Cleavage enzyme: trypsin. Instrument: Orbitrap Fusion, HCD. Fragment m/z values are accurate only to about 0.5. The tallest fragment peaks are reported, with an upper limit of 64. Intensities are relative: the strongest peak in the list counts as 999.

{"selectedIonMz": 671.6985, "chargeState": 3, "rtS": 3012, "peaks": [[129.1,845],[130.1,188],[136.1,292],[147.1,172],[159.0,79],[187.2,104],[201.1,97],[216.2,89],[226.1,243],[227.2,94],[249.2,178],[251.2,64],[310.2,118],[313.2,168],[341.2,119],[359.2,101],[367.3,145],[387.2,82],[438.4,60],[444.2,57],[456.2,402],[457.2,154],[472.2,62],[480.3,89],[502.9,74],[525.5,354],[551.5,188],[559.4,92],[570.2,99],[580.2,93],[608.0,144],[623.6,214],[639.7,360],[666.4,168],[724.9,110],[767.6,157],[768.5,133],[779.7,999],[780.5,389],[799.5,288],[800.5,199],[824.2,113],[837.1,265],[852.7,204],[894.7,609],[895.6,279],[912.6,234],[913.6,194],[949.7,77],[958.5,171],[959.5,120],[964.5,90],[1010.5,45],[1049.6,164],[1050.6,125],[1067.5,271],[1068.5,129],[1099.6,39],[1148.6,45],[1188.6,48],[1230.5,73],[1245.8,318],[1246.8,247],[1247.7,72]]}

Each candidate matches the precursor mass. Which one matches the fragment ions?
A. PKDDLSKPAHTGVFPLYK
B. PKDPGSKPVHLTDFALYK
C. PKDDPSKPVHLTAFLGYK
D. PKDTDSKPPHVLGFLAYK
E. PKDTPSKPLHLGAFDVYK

C
The b and y ion matches total 11 for A, 9 for B, 26 for C, 9 for D and 17 for E.

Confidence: almost certain
Ion assignments: 147.1: y1; 310.2: y2; 367.3: y3; 480.3: y4; 799.5: y7; 912.6: y8; 1049.6: y9; 525.5: y9++; 1148.6: y10; 1245.8: y11; 623.6: y11++; 779.7: y14++; 837.1: y15++; 894.7: y16++; 958.5: y17++; 639.7: y17+++; 226.1: b2; 341.2: b3; 456.2: b4; 964.5: b9; 551.5: b10++; 608.0: b11++; 767.6: b14++; 824.2: b15++; 852.7: b16++; 129.1: y1-H2O; 949.7: y17-H2O++; 438.4: b4-H2O; 313.2: a3; 136.1: immonium Y; 457.2: b4 13C; 1050.6: y9 13C; 1246.8: y11 13C